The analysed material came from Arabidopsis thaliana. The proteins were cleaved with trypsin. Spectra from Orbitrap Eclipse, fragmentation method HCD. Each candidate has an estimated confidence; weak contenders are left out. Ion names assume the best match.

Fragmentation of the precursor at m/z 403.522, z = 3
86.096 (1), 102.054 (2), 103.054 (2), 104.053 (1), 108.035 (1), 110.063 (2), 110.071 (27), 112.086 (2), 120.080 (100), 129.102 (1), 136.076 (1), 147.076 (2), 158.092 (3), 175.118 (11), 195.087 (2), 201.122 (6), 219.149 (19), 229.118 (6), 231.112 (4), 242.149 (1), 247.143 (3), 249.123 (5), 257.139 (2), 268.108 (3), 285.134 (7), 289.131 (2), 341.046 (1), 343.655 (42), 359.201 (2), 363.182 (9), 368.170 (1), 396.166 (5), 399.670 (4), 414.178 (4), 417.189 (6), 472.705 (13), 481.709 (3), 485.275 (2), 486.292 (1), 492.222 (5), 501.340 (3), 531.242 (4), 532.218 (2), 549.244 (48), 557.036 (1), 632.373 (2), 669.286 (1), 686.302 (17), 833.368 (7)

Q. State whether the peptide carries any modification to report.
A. No reportable modification.

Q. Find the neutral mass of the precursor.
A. Taking the proton mass 1.00728 off the m/z and then multiplying by 3 gives 1207.544 Da.

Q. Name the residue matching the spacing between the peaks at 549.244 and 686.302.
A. They sit 137.058 apart, and that matches histidine (H) (residue mass 137.059).

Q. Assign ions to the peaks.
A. y1 at 175.118, y3 at 363.182, y4 at 492.222, y5 at 549.244, y6 at 686.302, y6(2+) at 343.655, y7 at 833.368, y7(2+) at 417.189, y8(2+) at 481.709, y9(2+) at 531.242, b2 at 247.143, y1-NH3 at 158.092, y2-NH3 at 289.131, y5-NH3 at 532.218, y8-H2O(2+) at 472.705, a2 at 219.149, internal-HG at 195.087, internal-VE-CO at 201.122, internal-VE at 229.118, internal-FH-CO at 257.139, internal-FH at 285.134, internal-EFH-H2O at 396.166, internal-EFH at 414.178, immonium E at 102.054, immonium M at 104.053, immonium H at 110.071, immonium R-NH3 at 112.086, immonium F at 120.080

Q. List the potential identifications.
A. FVEFHGEGMR, confident

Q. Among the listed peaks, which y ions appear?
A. y1, y3, y4, y5, y6, y7, y8 and y9.

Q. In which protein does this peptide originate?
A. Aconitate hydratase 1 (ACO1, Q42560), residues 281 to 290.

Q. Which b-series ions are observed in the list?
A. b2.